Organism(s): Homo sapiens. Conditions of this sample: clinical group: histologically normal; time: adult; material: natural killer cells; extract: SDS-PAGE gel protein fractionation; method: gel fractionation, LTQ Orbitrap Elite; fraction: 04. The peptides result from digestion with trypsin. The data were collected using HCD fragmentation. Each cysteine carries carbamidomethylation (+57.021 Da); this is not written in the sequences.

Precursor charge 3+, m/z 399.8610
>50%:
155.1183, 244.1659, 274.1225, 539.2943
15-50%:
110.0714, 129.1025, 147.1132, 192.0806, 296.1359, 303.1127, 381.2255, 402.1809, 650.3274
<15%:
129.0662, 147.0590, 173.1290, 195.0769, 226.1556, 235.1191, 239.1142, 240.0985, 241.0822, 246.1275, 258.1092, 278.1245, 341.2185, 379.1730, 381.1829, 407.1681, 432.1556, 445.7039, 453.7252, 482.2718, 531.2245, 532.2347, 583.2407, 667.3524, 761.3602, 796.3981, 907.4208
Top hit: [Carbamyl]-VMQEQGTHPK
Chance of being right: 99%
Mods: carbamylation on the N-terminus; Theoretical neutral mass: 1196.5608 Da; Mass error: +0.3 ppm; Bonds covered: 8 of 9; From protein: Myosin-9 (MYH9, P35579); Protein's organism: Homo sapiens; Measured neutral mass: 1196.561 Da; Order taken from the database: V1-M2
Peak labels: 147.1132 y1; 244.1659 y2; 381.2255 y3; 482.2718 y4; 539.2943 y5; 667.3524 y6; 796.3981 y7; 274.1225 b2; 402.1809 b3; 531.2245 b4; 129.1025 y1-H2O; 226.1556 y2-H2O; 650.3274 y6-NH3; 907.4208 y8-NH3; 453.7252 y8-H2O²⁺; 246.1275 a2; 235.1191 HP internal; 239.1142 TH internal; 240.0985 QE-H2O internal; 258.1092 QE internal; 278.1245 GTH-H2O internal; 296.1359 GTH internal; 110.0714 immonium H